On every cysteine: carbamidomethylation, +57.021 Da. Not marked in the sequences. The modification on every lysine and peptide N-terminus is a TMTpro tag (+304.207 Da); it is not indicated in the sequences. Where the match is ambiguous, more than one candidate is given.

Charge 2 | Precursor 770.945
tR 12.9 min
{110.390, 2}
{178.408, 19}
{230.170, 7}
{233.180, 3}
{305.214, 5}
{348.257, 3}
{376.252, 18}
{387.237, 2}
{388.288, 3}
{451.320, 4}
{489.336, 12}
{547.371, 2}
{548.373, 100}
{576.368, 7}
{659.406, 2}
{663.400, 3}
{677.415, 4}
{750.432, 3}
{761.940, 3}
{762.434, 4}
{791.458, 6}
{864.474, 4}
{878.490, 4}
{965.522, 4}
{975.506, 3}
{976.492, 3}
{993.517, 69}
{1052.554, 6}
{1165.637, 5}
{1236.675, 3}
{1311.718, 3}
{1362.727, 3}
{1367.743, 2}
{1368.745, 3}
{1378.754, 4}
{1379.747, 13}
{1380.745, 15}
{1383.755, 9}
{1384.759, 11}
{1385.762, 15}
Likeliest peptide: ALSTNSDPK
Chance of being right: 0.99
Other contenders: none in contention
Modifications: only the fixed ones
Molecular formula: C54[13C]14H115N13[15N]4O22
Calculated monoisotopic mass: 1539.8754 Da
Intensity explained: 70%
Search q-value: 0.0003
Neutral mass: 1539.875 Da
Residues the ladder does not order: none
Peaks accounted for: tag ion 305.214 | a1 348.257 | b1 376.252 | y1 451.320 | b2 489.336 | y2 548.373 | b3 576.368 | b4-18 659.406 | y3 663.400 | b4 677.415 | y4 750.432 | precursor-18^2+ 761.940 | precursor-17^2+ 762.434 | b5 791.458 | y5 864.474 | b6 878.490 | y6 965.522 | b7-18 975.506 | b7-17 976.492 | b7 993.517 | y7 1052.554 | y8 1165.637

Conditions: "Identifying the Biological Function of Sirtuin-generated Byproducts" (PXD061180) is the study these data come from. The sample comes from Homo sapiens. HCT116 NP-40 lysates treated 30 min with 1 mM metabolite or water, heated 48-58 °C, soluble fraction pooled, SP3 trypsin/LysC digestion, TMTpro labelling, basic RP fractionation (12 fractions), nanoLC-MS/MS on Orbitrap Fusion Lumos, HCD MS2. Recorded for this sample: strain: HCT116; material: cell lysate; extract: soluble fraction after 48-58 °C heat gradient; multiplexed treatments: water control, O-acetyl-ADP-ribose, ADP-ribose, nicotinamide, NAD, AMP (1 mM each). Cleaved with trypsin. Data were collected with HCD fragmentation on Orbitrap Fusion Lumos.